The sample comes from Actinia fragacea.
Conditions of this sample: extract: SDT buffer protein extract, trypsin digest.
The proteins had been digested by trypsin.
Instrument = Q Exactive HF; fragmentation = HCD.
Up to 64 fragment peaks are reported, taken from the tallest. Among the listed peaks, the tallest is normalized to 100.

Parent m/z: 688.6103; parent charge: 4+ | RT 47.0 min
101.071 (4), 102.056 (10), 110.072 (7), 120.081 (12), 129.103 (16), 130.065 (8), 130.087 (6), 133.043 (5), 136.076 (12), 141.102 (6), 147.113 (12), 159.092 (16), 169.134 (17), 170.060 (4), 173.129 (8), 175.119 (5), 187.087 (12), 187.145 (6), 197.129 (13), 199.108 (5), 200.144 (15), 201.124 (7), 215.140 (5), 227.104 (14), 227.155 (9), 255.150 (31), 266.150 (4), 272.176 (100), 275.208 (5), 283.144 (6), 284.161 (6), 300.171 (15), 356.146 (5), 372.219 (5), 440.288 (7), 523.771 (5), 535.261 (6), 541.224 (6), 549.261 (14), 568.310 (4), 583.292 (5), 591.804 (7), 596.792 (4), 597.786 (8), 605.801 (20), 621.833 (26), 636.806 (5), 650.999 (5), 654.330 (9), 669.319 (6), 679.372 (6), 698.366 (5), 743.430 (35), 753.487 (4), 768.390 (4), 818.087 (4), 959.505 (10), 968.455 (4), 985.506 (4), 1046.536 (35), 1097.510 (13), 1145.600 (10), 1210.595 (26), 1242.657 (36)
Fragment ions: 272.176 = a2, 1242.657 = y11, 743.430 = y6, 1046.536 = y9, 621.833 = y11^2, 169.134 = int(PV-CO), 129.103 = y1-H2O, 159.092 = immonium W, 300.171 = b2, 227.104 = int(PE), 197.129 = int(PV), 147.113 = y1, 959.505 = y8, 1145.600 = y10, 102.056 = immonium E, 541.224 = int(PEGQE), 669.319 = int(PEGQEK), 284.161 = int(PVS), 130.087 = y1-NH3, 583.292 = b5, 199.108 = int(PE-CO), 372.219 = y6^2, 523.771 = y9^2, 275.208 = y2, 356.146 = int(EPE), 101.071 = immonium Q, 266.150 = int(PVS-H2O), 818.087 = y22^3
Suggested sequence: WIPEGQEKVEAELPVSSEPEEIKK
Assignment confidence: 0.90
Precursor mass error: +3.9 ppm
Share of listed intensity explained: 58%
Protein: Nesprin-1-like (LOC116308019, A0A6P8J3K3)
Residues: 6375-6398
Neutral mass: 2750.412 Da
Order not fixed by the main ion series: W1-I2, P3-G5, Q6-L13, S17-E18, P19-I22